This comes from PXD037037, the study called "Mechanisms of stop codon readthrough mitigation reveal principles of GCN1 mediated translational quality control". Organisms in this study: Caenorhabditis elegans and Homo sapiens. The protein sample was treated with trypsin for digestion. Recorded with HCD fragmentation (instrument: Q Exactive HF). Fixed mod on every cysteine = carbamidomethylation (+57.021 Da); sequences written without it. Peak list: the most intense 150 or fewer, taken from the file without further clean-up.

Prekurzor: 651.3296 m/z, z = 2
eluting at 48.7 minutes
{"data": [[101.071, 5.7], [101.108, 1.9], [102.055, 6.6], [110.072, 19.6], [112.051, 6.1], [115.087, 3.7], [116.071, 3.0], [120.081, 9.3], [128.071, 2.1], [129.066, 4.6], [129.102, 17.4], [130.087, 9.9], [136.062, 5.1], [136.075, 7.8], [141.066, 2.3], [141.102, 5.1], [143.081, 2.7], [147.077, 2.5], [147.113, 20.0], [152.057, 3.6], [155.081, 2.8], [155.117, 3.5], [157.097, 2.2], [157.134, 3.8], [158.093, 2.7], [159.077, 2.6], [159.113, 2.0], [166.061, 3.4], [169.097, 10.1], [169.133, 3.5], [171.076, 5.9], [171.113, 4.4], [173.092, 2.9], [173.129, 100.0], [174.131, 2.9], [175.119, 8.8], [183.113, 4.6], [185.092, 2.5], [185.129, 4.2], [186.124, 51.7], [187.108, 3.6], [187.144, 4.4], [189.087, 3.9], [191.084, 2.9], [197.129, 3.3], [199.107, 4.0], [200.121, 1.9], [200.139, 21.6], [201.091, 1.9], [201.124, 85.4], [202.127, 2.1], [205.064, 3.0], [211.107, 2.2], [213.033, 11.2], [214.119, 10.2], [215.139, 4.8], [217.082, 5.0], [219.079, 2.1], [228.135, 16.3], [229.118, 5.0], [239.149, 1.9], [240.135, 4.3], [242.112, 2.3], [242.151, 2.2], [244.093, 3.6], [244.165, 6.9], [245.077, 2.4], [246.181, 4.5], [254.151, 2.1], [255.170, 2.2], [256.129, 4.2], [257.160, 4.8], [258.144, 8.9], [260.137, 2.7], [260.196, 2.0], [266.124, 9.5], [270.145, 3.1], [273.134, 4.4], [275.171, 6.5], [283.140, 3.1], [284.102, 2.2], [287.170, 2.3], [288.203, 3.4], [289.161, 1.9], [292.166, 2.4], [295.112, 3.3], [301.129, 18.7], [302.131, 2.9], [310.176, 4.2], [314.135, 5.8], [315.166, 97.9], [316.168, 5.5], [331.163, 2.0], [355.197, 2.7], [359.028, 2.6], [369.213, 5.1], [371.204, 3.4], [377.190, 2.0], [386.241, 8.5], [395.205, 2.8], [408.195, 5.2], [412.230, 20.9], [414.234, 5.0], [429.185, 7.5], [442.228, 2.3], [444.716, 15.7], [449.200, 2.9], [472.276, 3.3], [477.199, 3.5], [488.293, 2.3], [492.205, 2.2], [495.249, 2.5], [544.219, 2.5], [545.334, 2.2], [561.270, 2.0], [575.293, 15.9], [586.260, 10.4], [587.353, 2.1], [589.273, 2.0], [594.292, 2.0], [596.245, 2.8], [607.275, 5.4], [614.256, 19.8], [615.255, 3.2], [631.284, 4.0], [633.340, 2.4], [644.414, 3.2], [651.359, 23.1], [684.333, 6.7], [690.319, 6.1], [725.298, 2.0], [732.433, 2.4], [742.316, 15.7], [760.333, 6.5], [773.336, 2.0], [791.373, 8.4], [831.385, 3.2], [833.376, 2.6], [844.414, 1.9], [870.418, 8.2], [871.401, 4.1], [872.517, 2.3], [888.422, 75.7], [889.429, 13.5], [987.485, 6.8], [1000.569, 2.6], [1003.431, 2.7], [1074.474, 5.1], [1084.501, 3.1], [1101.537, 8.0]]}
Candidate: SINVPTDYHQK (prob. 99%)
Modifications: none | Monoisotopic mass: 1300.6412 Da | Cleavages seen: 9 of 10 | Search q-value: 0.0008 | Protein's organism: Caenorhabditis elegans | Measured neutral mass: 1300.645 Da | Specificity: one end was not made by the enzyme | Order taken from the database: S1-I2
Identified fragments:
immonium Q 101.071
immonium K 101.108
immonium H 110.072
y1-H2O 129.102
y1-NH3 130.087
immonium Y 136.075
y1 147.113
internal VP-CO 169.133
internal PT-CO 171.113
a2 173.129
a2 13C 174.131
b2-H2O 183.113
internal NV-CO 186.124
internal TD-CO 189.087
internal VP 197.129
internal PT 199.107
internal IN-CO 200.139
b2 201.124
b2 13C 202.127
internal NV 214.119
internal TD 217.082
internal IN 228.135
y2-H2O 257.160
y2-NH3 258.144
internal HQ 266.124
internal YH-CO 273.134
y2 275.171
a3 287.170
internal YH 301.129
internal YH 13C 302.131
internal PTD 314.135
b3 315.166
b3 13C 316.168
a4 386.241
y3-NH3 395.205
y3 412.230
b4 414.234
internal YHQ 429.185
y7²⁺ 444.716
internal PTDY 477.199
internal DYHQ 544.219
y4 575.293
internal PTDYH 614.256
internal PTDYH 13C 615.255
y5 690.319
internal PTDYHQ 742.316
y6 791.373
y7-H2O 870.418
y7-NH3 871.401
y7 888.422
y7 13C 889.429
y8 987.485
y9-NH3 1084.501
y9 1101.537